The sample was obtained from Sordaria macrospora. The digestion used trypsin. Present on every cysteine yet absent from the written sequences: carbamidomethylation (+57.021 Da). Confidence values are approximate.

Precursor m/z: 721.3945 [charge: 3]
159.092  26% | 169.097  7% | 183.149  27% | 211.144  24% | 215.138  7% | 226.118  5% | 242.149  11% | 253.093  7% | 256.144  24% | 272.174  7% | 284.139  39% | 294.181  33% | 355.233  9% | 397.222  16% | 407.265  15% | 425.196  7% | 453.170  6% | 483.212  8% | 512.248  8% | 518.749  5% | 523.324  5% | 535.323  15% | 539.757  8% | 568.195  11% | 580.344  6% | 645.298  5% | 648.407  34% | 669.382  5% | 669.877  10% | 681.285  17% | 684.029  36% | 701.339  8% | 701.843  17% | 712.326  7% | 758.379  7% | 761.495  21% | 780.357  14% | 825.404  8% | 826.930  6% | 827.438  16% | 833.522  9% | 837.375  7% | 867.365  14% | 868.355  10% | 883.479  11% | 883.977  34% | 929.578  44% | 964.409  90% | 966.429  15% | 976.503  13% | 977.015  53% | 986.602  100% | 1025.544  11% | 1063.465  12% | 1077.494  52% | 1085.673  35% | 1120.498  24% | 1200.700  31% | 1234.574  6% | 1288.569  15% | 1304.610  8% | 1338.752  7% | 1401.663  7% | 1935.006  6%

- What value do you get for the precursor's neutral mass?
  Result 2161.162 Da; calc: (m/z − 1.00728) × 3.

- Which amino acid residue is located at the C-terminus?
  It is lysine (K).

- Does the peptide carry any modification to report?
  No, none to report.

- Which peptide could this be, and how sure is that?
  LPWLDAEHDVGPAILQIFK (near certain, 99%)

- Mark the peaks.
  m/z 159.092: imm W
m/z 169.097: int. PA
m/z 183.149: a2
m/z 211.144: b2
m/z 226.118: int. GPA
m/z 242.149: int. LQ
m/z 253.093: int. HD
m/z 256.144: int. PW-CO
m/z 284.139: int. PW
m/z 294.181: y2
m/z 355.233: int. ILQ
m/z 397.222: b3
m/z 407.265: y3
m/z 453.170: int. DAEH
m/z 512.248: int. PWLD
m/z 523.324: int. PAILQ
m/z 535.323: y4
m/z 648.407: y5
m/z 669.382: y12^2+
m/z 701.339: b13^2+
m/z 712.326: int. PWLDAE
m/z 761.495: y6
m/z 825.404: b7
m/z 826.930: y15^2+
m/z 883.479: y16^2+
m/z 929.578: y8
m/z 976.503: y17^2+
m/z 986.602: y9
m/z 1077.494: b9
m/z 1085.673: y10
m/z 1200.700: y11
m/z 1401.663: b13
m/z 1935.006: y17-NH3

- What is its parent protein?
  NmrA-like domain-containing protein (SMACR_04430, A0A8S9A7G9), residues 272 to 290.

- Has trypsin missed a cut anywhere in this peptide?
  No missed cleavages.

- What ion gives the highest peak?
  m/z 986.602 corresponds to y9, i.e. the last 9 residues (GPAILQIFK), charge 1+.

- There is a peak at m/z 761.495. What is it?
  m/z 761.495 is due to y6, that is, the last 6 residues (ILQIFK), charge 1+.